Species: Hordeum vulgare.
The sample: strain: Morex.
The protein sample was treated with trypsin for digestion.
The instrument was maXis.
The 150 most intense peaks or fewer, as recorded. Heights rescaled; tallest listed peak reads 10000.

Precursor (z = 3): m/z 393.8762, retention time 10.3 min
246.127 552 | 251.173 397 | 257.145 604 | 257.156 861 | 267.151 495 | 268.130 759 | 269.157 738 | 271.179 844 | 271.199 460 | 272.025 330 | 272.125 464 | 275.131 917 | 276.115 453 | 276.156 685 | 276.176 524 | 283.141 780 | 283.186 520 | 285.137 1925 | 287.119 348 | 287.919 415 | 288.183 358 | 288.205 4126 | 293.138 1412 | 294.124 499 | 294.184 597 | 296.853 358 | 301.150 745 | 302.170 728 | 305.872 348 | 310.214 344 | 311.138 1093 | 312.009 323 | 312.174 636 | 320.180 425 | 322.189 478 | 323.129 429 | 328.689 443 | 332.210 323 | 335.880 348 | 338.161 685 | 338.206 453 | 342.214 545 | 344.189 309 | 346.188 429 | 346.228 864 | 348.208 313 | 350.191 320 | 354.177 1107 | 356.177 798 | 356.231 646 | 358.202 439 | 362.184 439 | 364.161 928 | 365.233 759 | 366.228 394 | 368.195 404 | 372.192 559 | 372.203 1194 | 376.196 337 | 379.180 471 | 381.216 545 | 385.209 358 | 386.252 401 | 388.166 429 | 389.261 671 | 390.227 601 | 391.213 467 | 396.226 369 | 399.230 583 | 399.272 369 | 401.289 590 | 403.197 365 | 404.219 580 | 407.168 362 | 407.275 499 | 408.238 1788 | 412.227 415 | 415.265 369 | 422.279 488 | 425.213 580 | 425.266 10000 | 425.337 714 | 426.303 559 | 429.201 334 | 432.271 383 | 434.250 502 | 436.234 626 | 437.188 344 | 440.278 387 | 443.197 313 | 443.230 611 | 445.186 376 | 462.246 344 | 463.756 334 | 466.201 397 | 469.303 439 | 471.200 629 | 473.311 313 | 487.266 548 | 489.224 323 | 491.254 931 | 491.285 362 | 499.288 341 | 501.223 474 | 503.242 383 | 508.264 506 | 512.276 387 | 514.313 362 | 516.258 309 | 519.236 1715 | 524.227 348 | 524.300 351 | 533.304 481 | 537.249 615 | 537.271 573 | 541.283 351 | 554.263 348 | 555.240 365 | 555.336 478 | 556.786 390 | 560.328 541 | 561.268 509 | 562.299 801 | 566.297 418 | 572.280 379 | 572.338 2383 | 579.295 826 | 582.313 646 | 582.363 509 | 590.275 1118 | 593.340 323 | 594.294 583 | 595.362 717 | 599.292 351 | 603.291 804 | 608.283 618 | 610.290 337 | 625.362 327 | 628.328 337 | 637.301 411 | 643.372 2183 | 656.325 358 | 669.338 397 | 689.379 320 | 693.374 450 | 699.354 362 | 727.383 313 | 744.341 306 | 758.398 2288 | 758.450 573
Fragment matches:
- y2-NH3, 271.179
- b3-H2O, 276.115
- y2, 288.205
- b3, 294.124
- y5(2+), 322.189
- internal-AFH, 356.177
- internal-AGKD, 372.192
- y3-NH3, 408.238
- y3, 425.266
- y8-NH3(2+), 463.756
- internal-DAFH, 471.200
- b5-H2O, 519.236
- b5, 537.249
- y4, 572.338
- b6-H2O, 590.275
- b6, 608.283
- y5, 643.372
- y6, 758.398
Likeliest peptide: (fo)-HAGKDAFHLR, good, 85%; alternatively another sequence or form, speculative, 15%
Modifications: formylation on the N-terminus; Elemental formula: C52H78N18O14; Error: +10.4 ppm; Intensity explained: 32%; Observed mass: 1178.607 Da; Order not fixed by the main ion series: H1-G3, L9-R10